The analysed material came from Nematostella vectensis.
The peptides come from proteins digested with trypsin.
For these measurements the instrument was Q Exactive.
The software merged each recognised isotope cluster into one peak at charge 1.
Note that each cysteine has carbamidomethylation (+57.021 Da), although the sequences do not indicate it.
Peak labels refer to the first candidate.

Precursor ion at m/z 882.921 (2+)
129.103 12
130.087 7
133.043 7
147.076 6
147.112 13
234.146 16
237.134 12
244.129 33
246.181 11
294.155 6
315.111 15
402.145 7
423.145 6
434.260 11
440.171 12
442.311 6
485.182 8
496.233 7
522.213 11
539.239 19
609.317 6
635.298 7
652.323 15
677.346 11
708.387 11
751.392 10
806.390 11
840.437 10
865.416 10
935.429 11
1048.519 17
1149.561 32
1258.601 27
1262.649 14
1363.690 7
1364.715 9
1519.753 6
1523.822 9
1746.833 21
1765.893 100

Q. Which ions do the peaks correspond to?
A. y1-H2O at 129.10 | y1-NH3 at 130.09 | a1 at 133.04 | y1 at 147.11 | y2 at 234.15 | b3 at 315.11 | b4 at 402.15 | y4 at 434.26 | b5-H2O at 485.18 | y7 at 677.35 | y8 at 806.39 | y9 at 935.43 | y10 at 1048.52 | y11 at 1149.56 | y12 at 1262.65 | y13 at 1363.69

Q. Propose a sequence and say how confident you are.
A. CPGSTITLEEGADSISK - very high